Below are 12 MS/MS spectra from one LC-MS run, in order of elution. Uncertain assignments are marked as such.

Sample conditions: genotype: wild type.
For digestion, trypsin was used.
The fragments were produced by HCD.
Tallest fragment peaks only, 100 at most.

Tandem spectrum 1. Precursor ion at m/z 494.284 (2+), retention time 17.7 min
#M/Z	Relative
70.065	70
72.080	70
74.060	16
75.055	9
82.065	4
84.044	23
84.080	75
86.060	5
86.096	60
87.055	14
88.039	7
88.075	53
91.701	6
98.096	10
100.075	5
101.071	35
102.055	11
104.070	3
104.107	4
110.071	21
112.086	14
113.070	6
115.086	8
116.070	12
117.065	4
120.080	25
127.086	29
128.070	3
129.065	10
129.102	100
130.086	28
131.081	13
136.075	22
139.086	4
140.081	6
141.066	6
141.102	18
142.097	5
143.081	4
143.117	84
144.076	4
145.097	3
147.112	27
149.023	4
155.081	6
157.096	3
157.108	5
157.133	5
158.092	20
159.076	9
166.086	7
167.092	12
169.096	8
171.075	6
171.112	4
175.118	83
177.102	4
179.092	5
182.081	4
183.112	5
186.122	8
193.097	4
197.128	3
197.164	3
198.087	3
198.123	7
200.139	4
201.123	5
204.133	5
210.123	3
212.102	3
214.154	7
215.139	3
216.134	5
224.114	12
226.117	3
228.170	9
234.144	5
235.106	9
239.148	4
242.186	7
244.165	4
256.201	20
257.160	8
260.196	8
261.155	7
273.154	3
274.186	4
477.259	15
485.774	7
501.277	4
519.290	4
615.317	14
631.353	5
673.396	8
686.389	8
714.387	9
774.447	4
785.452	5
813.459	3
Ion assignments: none
Top candidate: none found
Observed mass: 986.553 Da

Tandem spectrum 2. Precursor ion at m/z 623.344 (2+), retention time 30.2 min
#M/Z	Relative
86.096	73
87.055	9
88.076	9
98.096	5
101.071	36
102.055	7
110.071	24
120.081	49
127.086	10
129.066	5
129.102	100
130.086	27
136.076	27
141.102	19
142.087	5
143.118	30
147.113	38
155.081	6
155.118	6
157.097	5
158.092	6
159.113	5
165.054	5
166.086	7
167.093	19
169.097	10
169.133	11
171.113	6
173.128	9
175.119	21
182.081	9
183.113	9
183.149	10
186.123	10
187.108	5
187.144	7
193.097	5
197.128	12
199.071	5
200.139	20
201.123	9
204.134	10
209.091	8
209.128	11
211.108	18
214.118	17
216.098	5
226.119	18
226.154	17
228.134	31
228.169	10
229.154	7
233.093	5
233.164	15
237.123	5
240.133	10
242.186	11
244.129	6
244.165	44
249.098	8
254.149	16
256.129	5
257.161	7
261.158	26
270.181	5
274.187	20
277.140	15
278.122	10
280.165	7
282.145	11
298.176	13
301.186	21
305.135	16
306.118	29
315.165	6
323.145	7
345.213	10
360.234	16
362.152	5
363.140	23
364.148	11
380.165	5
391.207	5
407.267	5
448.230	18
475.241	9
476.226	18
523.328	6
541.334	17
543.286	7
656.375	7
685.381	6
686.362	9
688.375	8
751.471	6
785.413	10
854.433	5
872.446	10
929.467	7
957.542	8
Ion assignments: y1 at 147.113 | y2 at 261.158 | b4 at 543.286 | b5 at 656.375 | b6 at 785.413 | b7 at 872.446 | y1-H2O at 129.102 | y1-NH3 at 130.086 | y2-NH3 at 244.129 | y6-H2O at 685.381 | y6-NH3 at 686.362 | b7-H2O at 854.433 | imm. L/I at 86.096 | imm. N at 87.055 | imm. E at 102.055
Top candidate: [+57.0215]-RSELLESLNK (40%) or RSE[+57.0215]LLESLNK (10%)
Too few site-determining ions to place the modification firmly.
Observed mass: 1244.673 Da

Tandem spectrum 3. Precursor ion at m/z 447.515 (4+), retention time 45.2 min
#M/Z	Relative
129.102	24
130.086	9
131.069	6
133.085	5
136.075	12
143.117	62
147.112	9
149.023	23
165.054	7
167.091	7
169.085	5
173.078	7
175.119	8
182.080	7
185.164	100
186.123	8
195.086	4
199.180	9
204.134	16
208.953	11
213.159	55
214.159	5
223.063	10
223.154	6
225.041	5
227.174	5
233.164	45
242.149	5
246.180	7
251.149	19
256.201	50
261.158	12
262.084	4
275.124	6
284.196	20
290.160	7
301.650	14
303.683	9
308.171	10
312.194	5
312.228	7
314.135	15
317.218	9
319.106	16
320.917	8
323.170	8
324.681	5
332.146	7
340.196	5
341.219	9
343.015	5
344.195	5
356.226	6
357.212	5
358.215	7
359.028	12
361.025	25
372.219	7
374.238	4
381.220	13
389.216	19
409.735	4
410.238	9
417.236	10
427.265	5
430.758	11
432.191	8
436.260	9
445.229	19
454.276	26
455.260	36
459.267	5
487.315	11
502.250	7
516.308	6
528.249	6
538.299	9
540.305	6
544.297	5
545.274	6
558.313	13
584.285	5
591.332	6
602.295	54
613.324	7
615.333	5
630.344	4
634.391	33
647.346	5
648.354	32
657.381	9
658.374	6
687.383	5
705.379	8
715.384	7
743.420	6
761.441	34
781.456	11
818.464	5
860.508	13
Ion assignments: y1 at 147.112 | y2 at 204.134 | y3 at 317.218 | y4 at 454.276 | y5 at 591.332 | y6 at 648.354 | y6++ at 324.681 | y7 at 761.441 | y7++ at 381.220 | y8 at 860.508 | y8++ at 430.758 | b2 at 284.196 | b3 at 341.219 | b4 at 455.260 | b5 at 602.295 | b6 at 715.384 | y1-H2O at 129.102 | y1-NH3 at 130.086 | y2-H2O at 186.123 | b5-CH4SO at 538.299 | b5-H2O at 584.285 | b12-H2O++ at 658.374 | a1 at 143.117 | a2 at 256.201 | a4 at 427.265 | a6 at 687.383 | int LGH at 308.171 | int VIV at 312.228 | int GNM[+15.9949] at 319.106 | int GHH at 332.146 | int LGNM[+15.9949] at 432.191 | int LGHH at 445.229
Top candidate: [+57.0215]-LLGNM[+15.9949]IVIVLGHHLGK (70%)
Observed mass: 1786.031 Da

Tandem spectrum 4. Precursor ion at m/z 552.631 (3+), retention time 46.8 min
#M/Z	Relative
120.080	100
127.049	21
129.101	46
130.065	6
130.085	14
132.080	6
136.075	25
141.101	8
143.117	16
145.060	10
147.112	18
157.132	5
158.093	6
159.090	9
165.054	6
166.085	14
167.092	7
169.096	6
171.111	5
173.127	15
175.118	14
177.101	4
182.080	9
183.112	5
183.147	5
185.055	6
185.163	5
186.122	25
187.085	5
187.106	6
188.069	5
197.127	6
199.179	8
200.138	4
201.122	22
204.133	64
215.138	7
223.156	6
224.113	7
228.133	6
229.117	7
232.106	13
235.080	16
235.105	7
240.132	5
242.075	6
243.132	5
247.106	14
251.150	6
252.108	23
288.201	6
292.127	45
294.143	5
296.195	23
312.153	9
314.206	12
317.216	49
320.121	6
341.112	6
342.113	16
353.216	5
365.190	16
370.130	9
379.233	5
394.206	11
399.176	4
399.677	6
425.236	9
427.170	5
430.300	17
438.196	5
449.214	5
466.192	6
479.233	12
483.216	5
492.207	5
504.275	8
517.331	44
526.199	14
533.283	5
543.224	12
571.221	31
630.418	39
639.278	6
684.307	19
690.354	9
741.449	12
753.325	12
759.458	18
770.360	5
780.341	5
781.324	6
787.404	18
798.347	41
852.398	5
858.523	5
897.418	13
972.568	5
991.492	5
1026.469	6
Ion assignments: y1 at 147.112 | y2 at 204.133 | y3 at 317.216 | y4 at 430.300 | y5 at 517.331 | y6 at 630.418 | y7 at 759.458 | y8 at 858.523 | y9 at 972.568 | b2 at 320.121 | b4 at 571.221 | b5 at 684.307 | b6 at 798.347 | b6++ at 399.677 | b7 at 897.418 | b7++ at 449.214 | y1-H2O at 129.101 | y1-NH3 at 130.085 | y2-H2O at 186.122 | y2-NH3 at 187.106 | y7-H2O at 741.449 | b6-H2O at 780.341 | b6-NH3 at 781.324 | a1 at 145.060 | a2 at 292.127 | a4 at 543.224 | int LG-CO at 143.117 | int LG at 171.111 | int LS-CO at 173.127 | int LS-H2O at 183.112 | int IN-CO at 200.138 | int LS at 201.122 | int EL-CO at 215.138 | int HI-CO at 223.156 | int NH-CO at 224.113 | int IN at 228.133 | int VE at 229.117 | int EL at 243.132 | int HI at 251.150 | int NH at 252.108 | int LSL-H2O at 296.195 | int LSL at 314.206 | int NHI at 365.190 | int FNH at 399.176 | int NHIN at 479.233 | imm. F at 120.080
Top candidate: [+57.0215]-DFNHINVELSLLGK (55%) or DFNH[+57.0215]INVELSLLGK (10%)
Too few site-determining ions to place the modification firmly.
Observed mass: 1654.871 Da

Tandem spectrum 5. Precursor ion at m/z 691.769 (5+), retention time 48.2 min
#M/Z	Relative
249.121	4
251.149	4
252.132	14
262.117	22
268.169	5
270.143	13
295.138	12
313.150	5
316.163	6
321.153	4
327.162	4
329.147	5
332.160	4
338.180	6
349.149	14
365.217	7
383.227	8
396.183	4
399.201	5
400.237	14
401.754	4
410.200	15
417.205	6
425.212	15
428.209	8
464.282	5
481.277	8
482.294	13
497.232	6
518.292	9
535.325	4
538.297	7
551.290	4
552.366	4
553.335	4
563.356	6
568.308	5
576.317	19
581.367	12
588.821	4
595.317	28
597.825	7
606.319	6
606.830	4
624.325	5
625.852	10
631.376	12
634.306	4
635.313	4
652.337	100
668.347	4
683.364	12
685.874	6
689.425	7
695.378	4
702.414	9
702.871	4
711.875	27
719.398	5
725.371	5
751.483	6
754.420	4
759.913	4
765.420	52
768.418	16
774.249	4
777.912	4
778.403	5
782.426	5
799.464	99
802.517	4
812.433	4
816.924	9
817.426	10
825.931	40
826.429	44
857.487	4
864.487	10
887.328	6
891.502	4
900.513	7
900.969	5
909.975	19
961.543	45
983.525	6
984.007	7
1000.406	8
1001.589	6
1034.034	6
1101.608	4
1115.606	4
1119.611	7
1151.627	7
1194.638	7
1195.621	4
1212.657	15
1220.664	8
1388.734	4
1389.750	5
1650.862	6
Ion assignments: y2 at 338.180 | y3 at 425.212 | y4 at 538.297 | y5 at 595.317 | y6 at 652.337 | y7 at 765.420 | y8 at 864.487 | y9 at 961.543 | y9++ at 481.277 | y11 at 1119.611 | y12 at 1220.664 | y14 at 1388.734 | b4 at 552.366 | b5 at 689.425 | b6++ at 401.754 | b6+++ at 268.169 | b9 at 1151.627 | b9++ at 576.317 | b10++ at 625.852 | b11++ at 683.364 | b12++ at 711.875 | b13++ at 768.418 | b14 at 1650.862 | b14++ at 825.931 | b16++ at 909.975 | b18++ at 1034.034 | y2-NH3 at 321.153 | y6-NH3 at 635.313 | y11-H2O at 1101.608 | y14-H2O++ at 685.874 | b12-H2O++ at 702.871 | b14-H2O++ at 816.924 | b14-NH3++ at 817.426 | b16-H2O++ at 900.969 | int FT at 249.121 | int IH at 251.149 | int TPA-H2O at 252.132 | int TPA at 270.143 | int PAF at 316.163 | int PATGT at 428.209 | b14++ isotope at 826.429
Top candidate: [+57.0215]-KRPIHLSFDVDGLDPAFTPATGTPVLGGLSYR (30%) or KRPIH[+57.0215]LSFDVDGLDPAFTPATGTPVLGGLSYR (25%)
Too few site-determining ions to place the modification firmly.
Observed mass: 3453.809 Da

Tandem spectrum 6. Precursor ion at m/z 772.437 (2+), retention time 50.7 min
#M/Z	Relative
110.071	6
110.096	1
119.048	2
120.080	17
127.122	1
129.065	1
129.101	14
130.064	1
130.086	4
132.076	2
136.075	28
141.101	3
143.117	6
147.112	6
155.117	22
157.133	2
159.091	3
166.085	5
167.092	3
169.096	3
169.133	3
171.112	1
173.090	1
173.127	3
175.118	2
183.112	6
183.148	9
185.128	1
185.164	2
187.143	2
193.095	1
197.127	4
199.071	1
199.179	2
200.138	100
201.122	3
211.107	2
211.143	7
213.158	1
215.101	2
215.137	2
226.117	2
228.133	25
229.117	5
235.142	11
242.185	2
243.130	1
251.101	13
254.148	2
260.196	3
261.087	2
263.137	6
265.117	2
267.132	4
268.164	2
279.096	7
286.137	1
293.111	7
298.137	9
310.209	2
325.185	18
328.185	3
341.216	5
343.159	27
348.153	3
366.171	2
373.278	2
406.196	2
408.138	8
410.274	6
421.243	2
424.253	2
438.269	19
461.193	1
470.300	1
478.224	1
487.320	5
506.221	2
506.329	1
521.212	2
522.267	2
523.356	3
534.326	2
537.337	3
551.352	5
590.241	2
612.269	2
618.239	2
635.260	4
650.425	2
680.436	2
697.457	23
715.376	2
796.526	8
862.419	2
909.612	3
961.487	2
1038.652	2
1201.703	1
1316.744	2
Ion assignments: y1 at 147.112 | y2 at 260.196 | y3 at 373.278 | y4 at 487.320 | y6 at 697.457 | y7 at 796.526 | y8 at 909.612 | y9 at 1038.652 | y10 at 1201.703 | y11 at 1316.744 | b2 at 228.133 | b3 at 343.159 | b4 at 506.221 | b5 at 635.260 | y1-H2O at 129.101 | y1-NH3 at 130.086 | y2-H2O at 242.185 | y4-NH3 at 470.300 | y6-NH3 at 680.436 | a2 at 200.138 | a4 at 478.224 | int VP-CO at 169.133 | int PI-CO at 183.148 | int IV-CO at 185.164 | int VP at 197.127 | int ID-CO at 201.122 | int PI at 211.143 | int IV at 213.158 | int ID at 229.117 | int DY-CO at 251.101 | int YE-CO at 265.117 | int DY at 279.096 | int YE at 293.111 | int IVP at 310.209 | int PIN at 325.185 | int INL at 341.216 | int YEI at 406.196 | int DYE at 408.138 | int VPIN at 424.253 | int PINL at 438.269 | int PINLI at 551.352 | imm. Y at 136.075
Top candidate: [+57.0215]-GIDYEIVPINLIK (70%)
Observed mass: 1542.859 Da

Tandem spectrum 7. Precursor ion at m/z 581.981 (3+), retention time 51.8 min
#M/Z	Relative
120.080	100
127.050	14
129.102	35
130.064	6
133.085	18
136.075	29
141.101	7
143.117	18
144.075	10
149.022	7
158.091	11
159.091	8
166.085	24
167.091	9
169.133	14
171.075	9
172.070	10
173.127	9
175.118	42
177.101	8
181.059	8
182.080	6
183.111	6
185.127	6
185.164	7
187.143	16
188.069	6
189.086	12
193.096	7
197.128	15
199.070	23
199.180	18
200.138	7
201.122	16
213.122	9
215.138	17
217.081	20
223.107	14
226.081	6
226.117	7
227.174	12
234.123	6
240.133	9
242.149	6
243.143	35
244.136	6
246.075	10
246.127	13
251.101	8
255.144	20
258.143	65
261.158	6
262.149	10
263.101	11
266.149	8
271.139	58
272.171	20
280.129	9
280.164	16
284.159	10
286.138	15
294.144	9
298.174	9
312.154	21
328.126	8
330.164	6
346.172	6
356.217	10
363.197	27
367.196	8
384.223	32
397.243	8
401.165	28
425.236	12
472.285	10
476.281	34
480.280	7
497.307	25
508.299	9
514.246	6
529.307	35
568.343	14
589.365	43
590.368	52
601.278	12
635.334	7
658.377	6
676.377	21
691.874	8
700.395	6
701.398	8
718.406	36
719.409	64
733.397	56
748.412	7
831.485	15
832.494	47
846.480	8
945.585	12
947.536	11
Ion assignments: y1 at 175.118 | y2 at 272.171 | y4 at 472.285 | y5 at 529.307 | y6 at 676.377 | y7 at 733.397 | y8 at 846.480 | b2 at 286.138 | b3 at 401.165 | b4 at 514.246 | b5 at 601.278 | y1-NH3 at 158.091 | y2-NH3 at 255.144 | a2 at 258.143 | int SPV-H2O at 266.149 | int LSP-H2O at 280.164 | int SPV at 284.159 | int LSP at 298.174 | int LSPV at 397.243 | imm. F at 120.080
Top candidate: [+57.0215]-DIDLSPVTIGFGSIPR (75%)
Observed mass: 1742.921 Da

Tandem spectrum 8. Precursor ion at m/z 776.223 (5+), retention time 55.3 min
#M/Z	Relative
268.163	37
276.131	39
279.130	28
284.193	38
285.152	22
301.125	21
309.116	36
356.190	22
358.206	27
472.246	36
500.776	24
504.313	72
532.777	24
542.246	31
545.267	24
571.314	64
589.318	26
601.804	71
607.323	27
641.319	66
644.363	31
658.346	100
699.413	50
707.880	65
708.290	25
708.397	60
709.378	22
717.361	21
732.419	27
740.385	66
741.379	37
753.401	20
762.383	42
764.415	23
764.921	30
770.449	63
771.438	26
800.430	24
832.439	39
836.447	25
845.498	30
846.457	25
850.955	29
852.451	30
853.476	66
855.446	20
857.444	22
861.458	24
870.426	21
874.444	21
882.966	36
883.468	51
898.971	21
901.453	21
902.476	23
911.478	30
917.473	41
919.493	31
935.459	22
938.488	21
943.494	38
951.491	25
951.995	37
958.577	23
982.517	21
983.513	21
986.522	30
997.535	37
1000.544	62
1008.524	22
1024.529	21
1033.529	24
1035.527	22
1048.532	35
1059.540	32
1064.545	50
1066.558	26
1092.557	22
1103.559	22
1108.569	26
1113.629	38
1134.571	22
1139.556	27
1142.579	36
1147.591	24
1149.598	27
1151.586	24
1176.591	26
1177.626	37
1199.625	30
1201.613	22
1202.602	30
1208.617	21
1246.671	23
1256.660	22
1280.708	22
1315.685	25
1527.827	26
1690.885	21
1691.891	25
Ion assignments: y3 at 358.206 | y4 at 472.246 | y5 at 571.314 | y6 at 699.413 | y7 at 770.449 | y8 at 917.473 | y9 at 1064.545 | y9++ at 532.777 | y10 at 1177.626 | y10++ at 589.318 | y13++ at 753.401 | y15++ at 832.439 | y16++ at 882.966 | y17++ at 951.491 | b3 at 284.193 | b14++ at 800.430 | y8-CH4SO at 853.476 | y9-CH4SO at 1000.544 | y9-CH4SO++ at 500.776 | y10-CH4SO at 1113.629 | y16-NH3++ at 874.444 | y17-CH4SO++ at 919.493 | b11-H2O at 1208.617 | int PAV at 268.163 | y16++ isotope at 883.468 | y17++ isotope at 951.995
Top candidate: AVLPAVC[+57.0215]FN[+0.9840]RPFLIVIYHTSAQSILFM[+15.9949]AKVNNPK as its M+1 isotope (65%) or AVLPAVC[+57.0215]FNRPFLIVIYHTSAQSILFM[+15.9949]AKVNNPK as its M+2 isotope (25%)
Deamidation and a 13C precursor both add about 1 Da.
Observed mass: 3876.079 Da (M+1 peak)

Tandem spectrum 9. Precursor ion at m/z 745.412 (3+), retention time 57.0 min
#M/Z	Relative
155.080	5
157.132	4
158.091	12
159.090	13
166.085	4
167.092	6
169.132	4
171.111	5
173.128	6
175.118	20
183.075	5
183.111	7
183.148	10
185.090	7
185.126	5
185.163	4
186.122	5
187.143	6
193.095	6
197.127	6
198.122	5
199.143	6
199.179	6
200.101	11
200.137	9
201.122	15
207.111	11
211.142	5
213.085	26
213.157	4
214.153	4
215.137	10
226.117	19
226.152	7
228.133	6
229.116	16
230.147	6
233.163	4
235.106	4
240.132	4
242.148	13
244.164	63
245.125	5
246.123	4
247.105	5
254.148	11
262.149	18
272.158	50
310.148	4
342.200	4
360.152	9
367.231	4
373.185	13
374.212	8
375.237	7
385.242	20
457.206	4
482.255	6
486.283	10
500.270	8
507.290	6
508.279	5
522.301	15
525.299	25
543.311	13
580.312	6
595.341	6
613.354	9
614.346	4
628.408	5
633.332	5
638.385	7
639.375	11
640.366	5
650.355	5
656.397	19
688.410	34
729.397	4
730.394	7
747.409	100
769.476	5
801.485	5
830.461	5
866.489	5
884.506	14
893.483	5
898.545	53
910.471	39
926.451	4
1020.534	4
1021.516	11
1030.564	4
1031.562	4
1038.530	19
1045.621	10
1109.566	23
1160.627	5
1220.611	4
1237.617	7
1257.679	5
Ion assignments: y1 at 175.118 | y2 at 262.149 | y3 at 375.237 | y4 at 522.301 | y5 at 650.355 | y6 at 747.409 | y6++ at 374.212 | y7 at 910.471 | y8 at 1038.530 | y9 at 1109.566 | y10 at 1237.617 | b2 at 272.158 | b3 at 385.242 | b4 at 486.283 | b5 at 543.311 | b6 at 656.397 | b7 at 769.476 | b8 at 884.506 | y1-NH3 at 158.091 | y2-NH3 at 245.125 | y5-NH3 at 633.332 | y6-H2O at 729.397 | y10-NH3 at 1220.611 | b2-H2O at 254.148 | b3-H2O at 367.231 | b5-H2O at 525.299 | b6-H2O at 638.385 | b8-H2O at 866.489 | a2 at 244.164 | int GL at 171.111 | int IS-CO at 173.128 | int IS-H2O at 183.111 | int LT-CO at 187.143 | int LT-H2O at 197.127 | int PQ-CO at 198.122 | int QA at 200.101 | int IS at 201.122 | int LQ-CO at 214.153 | int LT at 215.137 | int PQ at 226.117 | int LD at 229.116 | int LQ at 242.148 | int LLD at 342.200 | int PQF at 373.185
Top candidate: [+57.0215]-TLLTGLLDLQAQYPQFISR (70%)
Observed mass: 2233.214 Da

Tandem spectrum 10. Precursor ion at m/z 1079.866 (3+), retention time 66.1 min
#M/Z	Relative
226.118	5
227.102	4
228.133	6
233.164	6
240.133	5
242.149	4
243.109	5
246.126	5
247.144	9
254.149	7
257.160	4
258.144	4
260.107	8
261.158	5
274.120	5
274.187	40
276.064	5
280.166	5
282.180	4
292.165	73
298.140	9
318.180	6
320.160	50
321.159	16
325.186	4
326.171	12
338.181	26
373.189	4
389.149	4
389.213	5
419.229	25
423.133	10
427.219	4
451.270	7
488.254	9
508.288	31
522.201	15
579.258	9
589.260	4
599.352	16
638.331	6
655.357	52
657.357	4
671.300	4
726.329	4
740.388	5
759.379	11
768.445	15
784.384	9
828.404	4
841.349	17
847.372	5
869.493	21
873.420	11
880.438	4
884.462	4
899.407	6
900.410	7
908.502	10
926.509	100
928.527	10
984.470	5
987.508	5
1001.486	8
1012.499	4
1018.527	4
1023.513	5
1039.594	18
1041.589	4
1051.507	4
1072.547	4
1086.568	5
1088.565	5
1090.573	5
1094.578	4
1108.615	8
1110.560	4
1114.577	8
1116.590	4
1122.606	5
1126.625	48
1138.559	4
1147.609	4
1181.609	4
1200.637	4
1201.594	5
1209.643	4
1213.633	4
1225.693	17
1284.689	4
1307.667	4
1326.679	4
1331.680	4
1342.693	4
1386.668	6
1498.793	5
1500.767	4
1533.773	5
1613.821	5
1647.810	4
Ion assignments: y2 at 338.181 | y3 at 451.270 | y4 at 508.288 | y5 at 655.357 | y6 at 768.445 | y7 at 869.493 | y8 at 926.509 | y9 at 1039.594 | y10 at 1126.625 | y11 at 1225.693 | y13 at 1498.793 | y14 at 1613.821 | b2 at 320.160 | b3 at 419.229 | b4 at 579.258 | b5 at 726.329 | b6 at 841.349 | b8 at 1051.507 | y2-NH3 at 321.159 | y5-NH3 at 638.331 | y8-H2O at 908.502 | y10-H2O at 1108.615 | a2 at 292.165 | int NI at 228.133 | int IF-CO at 233.164 | int SIG-H2O at 240.133 | int C[+57.0215]L-CO at 246.126 | int SIG at 258.144 | int VC[+57.0215] at 260.107 | int IF at 261.158 | int C[+57.0215]L at 274.120 | int DC[+57.0215] at 276.064 | int IFG at 318.180 | int DPL at 326.171 | int C[+57.0215]LV at 373.189 | int IDC[+57.0215] at 389.149 | int C[+57.0215]FD at 423.133 | int VC[+57.0215]FD at 522.201
Top candidate: [+57.0215]-YVVC[+57.0215]FDPLDGSSNIDC[+57.0215]LVSIGTIFGIYR (40%)
Observed mass: 3236.576 Da

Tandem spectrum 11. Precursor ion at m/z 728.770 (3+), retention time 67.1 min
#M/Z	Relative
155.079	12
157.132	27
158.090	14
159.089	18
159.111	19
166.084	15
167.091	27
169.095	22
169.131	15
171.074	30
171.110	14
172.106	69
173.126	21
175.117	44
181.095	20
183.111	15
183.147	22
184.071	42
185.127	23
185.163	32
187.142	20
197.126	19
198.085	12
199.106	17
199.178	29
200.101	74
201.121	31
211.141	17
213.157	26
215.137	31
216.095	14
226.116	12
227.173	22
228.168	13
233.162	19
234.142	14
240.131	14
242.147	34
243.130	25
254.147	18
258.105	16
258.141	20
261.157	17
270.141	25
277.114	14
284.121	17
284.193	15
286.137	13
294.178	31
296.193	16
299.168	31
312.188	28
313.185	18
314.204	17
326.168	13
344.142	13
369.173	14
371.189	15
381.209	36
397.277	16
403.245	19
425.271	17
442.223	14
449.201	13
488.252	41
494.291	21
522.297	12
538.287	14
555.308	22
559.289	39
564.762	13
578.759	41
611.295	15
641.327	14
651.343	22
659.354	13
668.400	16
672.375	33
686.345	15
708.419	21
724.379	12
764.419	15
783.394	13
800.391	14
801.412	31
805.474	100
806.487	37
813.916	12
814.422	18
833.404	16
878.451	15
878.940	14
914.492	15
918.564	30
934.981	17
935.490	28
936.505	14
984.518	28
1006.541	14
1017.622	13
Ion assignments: y2 at 234.142 | y3 at 381.209 | y4 at 494.291 | y6 at 708.419 | y7 at 805.474 | y7++ at 403.245 | y8 at 918.564 | y9 at 1017.622 | b2 at 185.127 | b3 at 313.185 | b4 at 442.223 | b5 at 555.308 | b6 at 668.400 | y15-H2O++ at 806.487 | b5-NH3 at 538.287 | b9-NH3 at 936.505 | a2 at 157.132
Top candidate: ALQELLGDITLVIPTLIFSK (99%)
Calculated monoisotopic mass: 2183.2817 Da
Intensity explained: 20%
Cleavages seen: 12 of 19
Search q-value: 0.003
Observed mass: 2183.288 Da

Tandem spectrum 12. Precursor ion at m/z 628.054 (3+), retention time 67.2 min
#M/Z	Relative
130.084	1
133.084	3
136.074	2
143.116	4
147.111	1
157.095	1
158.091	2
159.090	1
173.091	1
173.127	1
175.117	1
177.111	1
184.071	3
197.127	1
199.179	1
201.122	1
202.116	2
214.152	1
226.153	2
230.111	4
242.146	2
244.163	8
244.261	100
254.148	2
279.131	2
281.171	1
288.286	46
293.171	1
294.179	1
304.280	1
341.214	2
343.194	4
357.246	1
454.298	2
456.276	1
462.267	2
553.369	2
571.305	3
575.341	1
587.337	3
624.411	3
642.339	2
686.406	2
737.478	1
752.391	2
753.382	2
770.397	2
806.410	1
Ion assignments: y1 at 147.111 | y2 at 294.179 | y4 at 462.267 | y7 at 806.410 | b2 at 242.146 | b3 at 341.214 | b4 at 454.298 | b5 at 553.369 | b6 at 624.411 | b7 at 737.478 | y1-NH3 at 130.084 | a1 at 143.116 | a2 at 214.152
Top candidate: [+57.0215]-LAVLVALIILEQSPAFK (40%)
Observed mass: 1881.140 Da